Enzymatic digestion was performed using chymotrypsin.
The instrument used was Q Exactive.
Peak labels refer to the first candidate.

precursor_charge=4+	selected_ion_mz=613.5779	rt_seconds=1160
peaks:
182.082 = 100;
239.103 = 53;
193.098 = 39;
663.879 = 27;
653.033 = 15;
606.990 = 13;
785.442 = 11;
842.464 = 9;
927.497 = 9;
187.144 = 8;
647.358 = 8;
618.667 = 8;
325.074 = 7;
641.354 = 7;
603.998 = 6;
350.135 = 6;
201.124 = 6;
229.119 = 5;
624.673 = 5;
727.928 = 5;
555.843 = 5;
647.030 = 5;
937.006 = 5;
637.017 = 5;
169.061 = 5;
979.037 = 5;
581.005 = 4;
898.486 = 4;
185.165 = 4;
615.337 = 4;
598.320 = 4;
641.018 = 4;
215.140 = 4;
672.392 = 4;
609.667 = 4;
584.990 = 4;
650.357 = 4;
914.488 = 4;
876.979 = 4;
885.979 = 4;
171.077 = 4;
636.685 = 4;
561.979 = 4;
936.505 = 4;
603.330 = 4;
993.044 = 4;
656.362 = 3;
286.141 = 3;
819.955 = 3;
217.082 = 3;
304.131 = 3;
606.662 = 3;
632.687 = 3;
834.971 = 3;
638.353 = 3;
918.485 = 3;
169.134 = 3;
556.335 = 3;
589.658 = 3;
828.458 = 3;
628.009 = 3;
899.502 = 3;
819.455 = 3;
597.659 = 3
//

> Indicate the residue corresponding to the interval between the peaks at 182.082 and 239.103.
Gap of 57.021 observed, consistent with residue mass 57.021 for glycine (G).

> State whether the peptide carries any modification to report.
No reportable modification.

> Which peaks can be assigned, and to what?
182.082 = y1; 239.103 = y2; 217.082 = b2; 663.879 = b12²⁺; 727.928 = b13²⁺; 785.442 = b14²⁺; 842.464 = b15²⁺; 561.979 = b15³⁺; 885.979 = b16²⁺; 936.505 = b17²⁺; 624.673 = b17³⁺; 993.044 = b18²⁺; 350.135 = y3-H2O; 876.979 = b16-H2O²⁺; 927.497 = b17-H2O²⁺; 187.144 = int(TI-CO); 201.124 = int(VT); 215.140 = int(TI); 229.119 = int(DL); 286.141 = int(DLG); 937.006 = b17²⁺ 13C

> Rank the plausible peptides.
TDLGRAKRVTIDKDNSTIVEGY
Chance of being right: 0.99

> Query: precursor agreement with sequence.
The expected m/z is 613.5764, making the error +2.4 ppm.

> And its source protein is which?
Chaperonin GroEL (groEL, A0A0K2G9S5), residues 314 to 335.